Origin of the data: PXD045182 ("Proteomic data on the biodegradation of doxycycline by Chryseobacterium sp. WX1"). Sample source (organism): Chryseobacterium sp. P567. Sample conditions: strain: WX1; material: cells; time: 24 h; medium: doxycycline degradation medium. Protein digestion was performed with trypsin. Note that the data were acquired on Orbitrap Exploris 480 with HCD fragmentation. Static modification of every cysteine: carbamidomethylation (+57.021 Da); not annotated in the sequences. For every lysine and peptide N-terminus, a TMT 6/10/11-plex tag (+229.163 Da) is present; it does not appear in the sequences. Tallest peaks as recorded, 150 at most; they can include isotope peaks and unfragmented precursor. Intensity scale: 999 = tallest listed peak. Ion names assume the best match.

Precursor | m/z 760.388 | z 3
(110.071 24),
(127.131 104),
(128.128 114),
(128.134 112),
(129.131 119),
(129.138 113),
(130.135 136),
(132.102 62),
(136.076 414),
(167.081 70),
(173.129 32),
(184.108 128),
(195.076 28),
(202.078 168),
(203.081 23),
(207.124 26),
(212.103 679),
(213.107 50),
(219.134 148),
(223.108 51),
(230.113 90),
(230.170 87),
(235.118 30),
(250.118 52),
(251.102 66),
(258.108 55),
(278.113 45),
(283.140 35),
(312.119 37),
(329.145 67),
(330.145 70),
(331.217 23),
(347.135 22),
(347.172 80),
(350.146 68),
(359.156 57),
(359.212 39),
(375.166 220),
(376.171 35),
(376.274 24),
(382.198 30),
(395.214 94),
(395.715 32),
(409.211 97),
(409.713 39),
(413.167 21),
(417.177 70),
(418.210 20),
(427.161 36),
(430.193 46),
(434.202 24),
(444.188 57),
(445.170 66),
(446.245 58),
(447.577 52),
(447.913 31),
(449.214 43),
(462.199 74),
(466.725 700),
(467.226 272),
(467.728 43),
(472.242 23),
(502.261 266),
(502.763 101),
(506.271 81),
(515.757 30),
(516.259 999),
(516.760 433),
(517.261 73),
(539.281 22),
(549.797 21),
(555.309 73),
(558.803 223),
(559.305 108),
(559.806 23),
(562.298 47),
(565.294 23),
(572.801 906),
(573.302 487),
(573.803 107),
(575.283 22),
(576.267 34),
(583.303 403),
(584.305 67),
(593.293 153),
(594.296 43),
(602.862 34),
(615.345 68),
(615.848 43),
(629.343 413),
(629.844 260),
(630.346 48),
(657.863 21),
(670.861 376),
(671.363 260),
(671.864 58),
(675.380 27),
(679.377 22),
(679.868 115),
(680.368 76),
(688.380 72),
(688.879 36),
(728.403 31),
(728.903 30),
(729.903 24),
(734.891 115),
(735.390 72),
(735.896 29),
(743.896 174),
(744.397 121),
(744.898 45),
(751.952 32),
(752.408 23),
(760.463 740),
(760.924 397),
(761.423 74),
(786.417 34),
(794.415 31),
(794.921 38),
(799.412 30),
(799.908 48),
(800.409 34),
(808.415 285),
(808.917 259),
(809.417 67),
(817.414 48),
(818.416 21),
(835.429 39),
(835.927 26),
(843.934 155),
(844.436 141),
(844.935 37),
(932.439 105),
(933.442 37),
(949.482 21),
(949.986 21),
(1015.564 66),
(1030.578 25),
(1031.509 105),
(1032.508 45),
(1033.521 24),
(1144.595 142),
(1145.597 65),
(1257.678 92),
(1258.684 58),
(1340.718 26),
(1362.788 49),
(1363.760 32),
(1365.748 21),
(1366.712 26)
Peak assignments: 132.102 is y(1) +L | 219.134 is y(2) +S | 382.198 is y(3) +Y | 593.293 is y(5) +PN | 359.212 is b(1) +E | 446.245 is b(2) +S | 583.303 is b(3) +H | 817.414 is b(5) +PH | 409.211 is b(5)++ | 932.439 is b(6) +D | 466.725 is b(6)++ | 1031.509 is b(7) +V | 516.259 is b(7)++ | 1144.595 is b(8) +I | 572.801 is b(8)++ | 1257.678 is b(9) +I | 629.343 is b(9)++ | 679.868 is b(10)++ +T | 743.896 is b(11)++ +Q | 808.415 is b(12)++ +E | 843.934 is b(13)++ +A | 949.482 is b(15)++ +PN | 575.283 is y(5)-H2O | 576.267 is y(5)-NH3 | 565.294 is b(3)-H2O | 1340.718 is b(10)-H2O | 670.861 is b(10)-H2O++ | 734.891 is b(11)-H2O++ | 799.908 is b(12)-NH3++ | 835.429 is b(13)-NH3++ | 331.217 is a(1) | 555.309 is a(3) | 184.108 is int PN-CO | 207.124 is int HP-CO | 212.103 is int PN | 223.108 is int YS-CO | 230.113 is int TQ | 235.118 is int HP | 250.118 is int NY-CO | 251.102 is int YS | 258.108 is int QE | 278.113 is int NY | 283.140 is int APN | 329.145 is int QEA | 350.146 is int PHD | 359.156 is int TQE | 375.166 is int PNY | 430.193 is int TQEA | 449.214 is int PHDV | 462.199 is int PNYS | 472.242 is int ITQE | 562.298 is int PHDVI | 675.380 is int PHDVII | 110.071 is imm(H) | 136.076 is imm(Y) | 230.170 is whole tag | 127.131 is tag reporter | 128.128 is tag reporter | 128.134 is tag reporter | 129.131 is tag reporter | 129.138 is tag reporter | 130.135 is tag reporter | 213.107 is int PN iso1 | 376.171 is int PNY iso1 | 409.713 is b(5)++ iso1 | 467.226 is b(6)++ iso1 | 467.728 is b(6)++ iso2 | 516.760 is b(7)++ iso1 | 517.261 is b(7)++ iso2 | 573.302 is b(8)++ iso1 | 573.803 is b(8)++ iso2 | 584.305 is b(3) iso1 | 594.296 is y(5) iso1 | 629.844 is b(9)++ iso1 | 630.346 is b(9)++ iso2 | 671.363 is b(10)-H2O++ iso1 | 671.864 is b(10)-H2O++ iso2 | 680.368 is b(10)++ iso1 | 735.390 is b(11)-H2O++ iso1 | 735.896 is b(11)-H2O++ iso2 | 744.397 is b(11)++ iso1 | 744.898 is b(11)++ iso2 | 800.409 is b(12)-NH3++ iso1 | 808.917 is b(12)++ iso1 | 809.417 is b(12)++ iso2 | 818.416 is b(5) iso1 | 835.927 is b(13)-NH3++ iso1 | 844.436 is b(13)++ iso1 | 844.935 is b(13)++ iso2 | 933.442 is b(6) iso1 | 949.986 is b(15)++ iso1 | 1032.508 is b(7) iso1 | 1145.597 is b(8) iso1 | 1258.684 is b(9) iso1
Candidates:
  ESHPHDVIITQEAPNYSL: secure
Formula: C98[13C]4H156N25[15N]O33 | Monoisotopic mass: 2278.1433 Da | Matched intensity: 76% | Cleavages seen: 15 of 17 | Precursor neutral mass: 2278.142 Da